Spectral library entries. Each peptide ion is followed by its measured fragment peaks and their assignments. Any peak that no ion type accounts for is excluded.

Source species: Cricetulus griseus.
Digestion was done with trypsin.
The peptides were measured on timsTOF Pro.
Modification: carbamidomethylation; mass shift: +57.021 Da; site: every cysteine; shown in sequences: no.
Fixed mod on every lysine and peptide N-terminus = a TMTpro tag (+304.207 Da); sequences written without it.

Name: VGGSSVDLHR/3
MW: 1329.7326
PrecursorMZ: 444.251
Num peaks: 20
110.072 999 immonium H
175.122 95 y1
295.152 38 y2-NH3
305.214 73 whole tag
312.184 18 y2
366.177 11 DLH internal
376.288 55 a1
404.285 54 b1
408.234 10 y3-NH3
425.268 79 y3
461.306 56 b2
490.331 17 a3
518.321 77 b3
523.262 37 y4-NH3
540.287 130 y4
577.364 54 a4
587.346 27 b4-H2O
605.356 43 b4
639.352 15 y5
726.385 13 y6
Estimated confidence: 99%